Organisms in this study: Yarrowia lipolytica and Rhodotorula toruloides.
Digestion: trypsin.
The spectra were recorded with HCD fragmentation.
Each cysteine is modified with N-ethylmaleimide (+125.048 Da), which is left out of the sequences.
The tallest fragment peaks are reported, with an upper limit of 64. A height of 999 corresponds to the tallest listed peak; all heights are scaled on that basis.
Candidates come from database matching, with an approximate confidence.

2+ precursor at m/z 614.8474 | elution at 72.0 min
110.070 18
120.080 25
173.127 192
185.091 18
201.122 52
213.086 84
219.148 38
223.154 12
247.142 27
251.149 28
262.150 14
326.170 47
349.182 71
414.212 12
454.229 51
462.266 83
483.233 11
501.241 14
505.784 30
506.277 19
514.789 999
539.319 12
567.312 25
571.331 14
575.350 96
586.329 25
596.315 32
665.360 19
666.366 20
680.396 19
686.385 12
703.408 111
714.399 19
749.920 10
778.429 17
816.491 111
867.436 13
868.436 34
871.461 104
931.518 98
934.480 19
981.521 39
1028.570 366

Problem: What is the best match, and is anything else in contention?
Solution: SLPDLQLLSSR
P(correct): 99%
Alternative assignments: none

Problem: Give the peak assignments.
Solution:
- y2, 262.15
- y3, 349.18
- y4, 462.27
- y5, 575.35
- y6, 703.41
- y7, 816.49
- y8, 931.52
- y9, 1028.57
- y9²⁺, 514.79
- y10²⁺, 571.33
- b2, 201.12
- y6-NH3, 686.39
- y9-H2O²⁺, 505.78
- y9-NH3²⁺, 506.28
- a2, 173.13
- internal-PD-CO, 185.09
- internal-PD, 213.09
- internal-LPD, 326.17
- internal-PDLQ, 454.23
- internal-PDLQL, 567.31
- internal-PDLQLL, 680.40

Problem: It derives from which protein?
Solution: RHTO0S04e11606g1_1 (RHTO0S_04e11606g, A0A061AQH6, Rhodotorula toruloides), residues 127 to 137; it is shared, with other genes numbering 2.

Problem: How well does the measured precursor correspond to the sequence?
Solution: The calculated value is m/z 614.8484, and the resulting error is -1.7 ppm.

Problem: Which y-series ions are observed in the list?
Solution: y2, y3, y4, y5, y6, y7, y8, y9 and y10.